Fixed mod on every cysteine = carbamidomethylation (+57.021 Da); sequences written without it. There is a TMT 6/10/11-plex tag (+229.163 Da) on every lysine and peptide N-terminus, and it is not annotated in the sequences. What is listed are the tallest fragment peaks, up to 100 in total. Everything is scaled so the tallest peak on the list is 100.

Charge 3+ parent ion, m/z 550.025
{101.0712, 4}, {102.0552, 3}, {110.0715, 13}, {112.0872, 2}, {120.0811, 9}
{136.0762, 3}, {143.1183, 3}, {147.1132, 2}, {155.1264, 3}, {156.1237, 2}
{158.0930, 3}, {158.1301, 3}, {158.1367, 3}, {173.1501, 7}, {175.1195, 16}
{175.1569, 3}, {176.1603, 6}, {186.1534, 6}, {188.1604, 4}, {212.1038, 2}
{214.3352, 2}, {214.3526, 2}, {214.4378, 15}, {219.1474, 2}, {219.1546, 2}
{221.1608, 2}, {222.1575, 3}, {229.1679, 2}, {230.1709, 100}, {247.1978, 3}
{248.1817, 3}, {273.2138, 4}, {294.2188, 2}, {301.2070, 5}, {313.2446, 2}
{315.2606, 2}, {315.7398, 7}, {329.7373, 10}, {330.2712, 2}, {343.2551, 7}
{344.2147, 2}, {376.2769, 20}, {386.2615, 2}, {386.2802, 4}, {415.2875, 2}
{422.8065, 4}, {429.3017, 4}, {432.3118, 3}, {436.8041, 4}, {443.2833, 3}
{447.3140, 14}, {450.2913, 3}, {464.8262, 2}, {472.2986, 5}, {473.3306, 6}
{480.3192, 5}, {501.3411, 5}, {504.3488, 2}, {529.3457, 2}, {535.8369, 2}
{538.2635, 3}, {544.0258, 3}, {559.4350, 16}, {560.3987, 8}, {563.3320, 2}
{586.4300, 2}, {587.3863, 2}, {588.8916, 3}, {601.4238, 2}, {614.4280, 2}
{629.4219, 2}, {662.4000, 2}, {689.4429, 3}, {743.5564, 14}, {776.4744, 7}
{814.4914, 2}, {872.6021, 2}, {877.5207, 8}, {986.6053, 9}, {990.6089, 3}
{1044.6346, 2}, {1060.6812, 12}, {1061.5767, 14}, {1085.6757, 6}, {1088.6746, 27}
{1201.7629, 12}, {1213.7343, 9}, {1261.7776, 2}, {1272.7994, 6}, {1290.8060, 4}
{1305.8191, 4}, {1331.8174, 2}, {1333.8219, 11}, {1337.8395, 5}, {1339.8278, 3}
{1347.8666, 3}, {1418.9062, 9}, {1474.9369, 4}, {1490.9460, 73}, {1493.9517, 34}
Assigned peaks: imm(E) at 102.06 | tag ion at 230.17 | a1 at 273.21 | b1 at 301.21 | b2²⁺ at 329.74 | y1 at 376.28 | b3²⁺ at 386.28 | y2-H2O at 429.30 | b4²⁺ at 436.80 | y2 at 447.31 | b5²⁺ at 480.32 | b6-H2O²⁺ at 535.84 | prec-H2O³⁺ at 544.03 | y3 at 560.40 | y4 at 689.44 | a3 at 743.56 | y5 at 776.47 | b4 at 872.60 | y6 at 877.52 | y7 at 990.61 | a6 at 1060.68 | b6 at 1088.67 | b7 at 1201.76 | b8 at 1272.80 | y8 at 1347.87
Match: AKITSELAK (near certain)
PTMs: only the fixed ones
Formula: C66[13C]12H137N14[15N]3O20
Calculated monoisotopic mass: 1647.0539 Da
Intensity explained: 40%
Organism: Homo sapiens

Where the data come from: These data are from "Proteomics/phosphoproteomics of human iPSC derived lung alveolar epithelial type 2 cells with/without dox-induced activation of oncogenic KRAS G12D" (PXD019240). Sample: Homo sapiens. Sample details: strain: iPSC line with NKX2-1 GFP and SFTPC tdTomato reporters; material: iPSC-derived alveolar epithelial type 2 cells; genotype: doxycycline-inducible KRAS G12D in AAVS1; extract: whole proteome; tmt mix: doxycycline vs vehicle. Digest: trypsin. The measurements were made on Q Exactive HF-X. Fragments with a clear isotope pattern were recalculated as singly charged ions.